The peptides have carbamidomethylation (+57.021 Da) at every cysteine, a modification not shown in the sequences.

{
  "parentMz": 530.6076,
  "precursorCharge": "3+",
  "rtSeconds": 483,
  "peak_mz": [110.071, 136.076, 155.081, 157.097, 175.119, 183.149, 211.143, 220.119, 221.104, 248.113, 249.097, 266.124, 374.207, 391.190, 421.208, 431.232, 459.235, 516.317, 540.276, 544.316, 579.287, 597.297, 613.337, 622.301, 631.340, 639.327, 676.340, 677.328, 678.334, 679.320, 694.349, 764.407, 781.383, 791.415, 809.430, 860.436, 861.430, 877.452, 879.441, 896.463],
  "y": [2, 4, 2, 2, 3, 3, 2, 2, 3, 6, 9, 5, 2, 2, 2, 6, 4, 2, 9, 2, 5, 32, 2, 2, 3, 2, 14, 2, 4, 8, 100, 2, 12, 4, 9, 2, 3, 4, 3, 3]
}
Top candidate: QHPLYGLSPGTTYR - 0.99
Molecular formula: C72H108N20O21
Calculated mass: 1588.7998 Da
Precursor mass error: +0.7 ppm
Share of listed intensity explained: 90%
Bonds covered: 8 of 13
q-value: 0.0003
Observed mass: 1588.801 Da
Assignments: 175.12 y1, 220.12 y3++, 540.28 y4, 597.30 y5, 694.35 y6, 781.38 y7, 266.12 b2, 639.33 b5, 809.43 b7, 896.46 b8, 579.29 y5-H2O, 676.34 y6-H2O, 677.33 y6-NH3, 248.11 b2-H2O, 249.10 b2-NH3, 459.24 b4-NH3, 622.30 b5-NH3, 678.33 b6-H2O, 679.32 b6-NH3, 791.42 b7-H2O, 879.44 b8-NH3, 155.08 internal-PG, 183.15 internal-PL-CO, 211.14 internal-PL, 374.21 internal-PLY, 421.21 internal-YGLS, 631.34 internal-PLYGLS, 110.07 imm(H), 136.08 imm(Y)

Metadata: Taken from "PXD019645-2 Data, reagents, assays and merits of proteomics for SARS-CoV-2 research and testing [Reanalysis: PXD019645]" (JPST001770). Proteolysis was carried out with trypsin. The experiment used Orbitrap Fusion Lumos as its mass spectrometer.